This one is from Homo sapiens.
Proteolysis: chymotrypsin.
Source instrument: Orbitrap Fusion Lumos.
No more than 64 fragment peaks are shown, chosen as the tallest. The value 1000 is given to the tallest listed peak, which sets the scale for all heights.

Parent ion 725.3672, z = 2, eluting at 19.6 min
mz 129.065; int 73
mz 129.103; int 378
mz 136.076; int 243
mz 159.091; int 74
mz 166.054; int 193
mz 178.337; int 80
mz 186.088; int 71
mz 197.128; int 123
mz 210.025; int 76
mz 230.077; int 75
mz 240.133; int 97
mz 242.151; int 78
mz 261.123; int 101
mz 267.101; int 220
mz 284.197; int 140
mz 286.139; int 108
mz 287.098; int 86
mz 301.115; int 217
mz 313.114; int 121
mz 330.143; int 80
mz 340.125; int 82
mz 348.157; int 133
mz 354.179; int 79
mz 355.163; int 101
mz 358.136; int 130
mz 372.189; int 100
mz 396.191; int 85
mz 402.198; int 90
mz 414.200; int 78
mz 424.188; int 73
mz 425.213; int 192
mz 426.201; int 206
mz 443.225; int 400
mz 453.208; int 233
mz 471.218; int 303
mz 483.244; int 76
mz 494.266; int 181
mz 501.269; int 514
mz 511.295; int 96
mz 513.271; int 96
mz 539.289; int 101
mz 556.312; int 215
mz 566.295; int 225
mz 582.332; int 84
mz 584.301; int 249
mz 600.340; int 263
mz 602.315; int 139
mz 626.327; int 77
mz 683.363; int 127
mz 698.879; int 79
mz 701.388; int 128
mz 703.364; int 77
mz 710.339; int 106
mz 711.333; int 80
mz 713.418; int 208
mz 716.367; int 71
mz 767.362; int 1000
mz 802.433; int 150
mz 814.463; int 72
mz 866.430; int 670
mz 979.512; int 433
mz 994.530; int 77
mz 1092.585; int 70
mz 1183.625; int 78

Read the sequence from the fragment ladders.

The neutral mass is 1448.720 Da for the 2+ precursor at m/z 725.3672.

For the y series, read from the C-terminus and start from water plus a proton (19.018):
y1 166.054: +147.036 = M(+15.99)
y2 267.101: +101.047 = T
y4 494.266: +227.165 = a gap that may be K + V (this step gives no order)
y6 710.339: +216.073 = a gap that may be D + T, or E + S (this step gives no order)
y7 767.362: +57.023 = G
y8 866.430: +99.068 = V
y9 979.512: +113.082 = L/I
y10 1092.585: +113.073 = L/I
Last y -> MH+ (whole peptide): 357.14 = an unassigned stretch

From a start of one proton (1.007), the b ions read from the N-terminal end:
b? 129.065: +128.058 = a gap that may be Q, or A + G (this step gives no order)
b? 186.088: +57.023 = G
b? 301.115: +115.027 = D
b? 358.136: +57.021 = G
b? 471.218: +113.082 = L/I
b? 584.301: +113.083 = L/I
b? 683.363: +99.062 = V
b? 1183.625: +500.262 = an unassigned stretch
From the last b ion to the whole peptide (MH+ - H2O): 248.09 = a gap that may be M(+15.99) + T (this step gives no order)

So far the sequence reads [gap 128.058]GDGLLVG[gap 216.073][gap 227.165]TM[Oxidation], with masses in place of the unread parts. L is written for L/I.

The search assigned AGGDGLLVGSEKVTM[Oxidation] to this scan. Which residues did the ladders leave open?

128.058: AG, 128.059 by calculation
216.073: SE, 216.075 by calculation
227.165: KV, 227.163 by calculation
The peptide's calculated mass is 1448.718 Da.

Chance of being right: 99%
Labelled peaks:
- b2, 129.065
- y1, 166.054
- b3, 186.088
- GGD internal, 230.077
- y2, 267.101
- GLL internal, 284.197
- DGL internal, 286.139
- GGDG internal, 287.098
- b4, 301.115
- a5, 330.143
- b5-H2O, 340.125
- y3-H2O, 348.157
- b5, 358.136
- GSEK internal, 402.198
- y8-NH3++, 425.213
- a6, 443.225
- b6-H2O, 453.208
- b6, 471.218
- y4, 494.266
- a7, 556.312
- b7-H2O, 566.295
- b7, 584.301
- b8, 683.363
- y7-CH4SO, 703.364
- y6, 710.339
- prec-H2O++, 716.367
- y7, 767.362
- y8-CH4SO, 802.433
- y8, 866.430
- y9, 979.512
- y10, 1092.585
- b13, 1183.625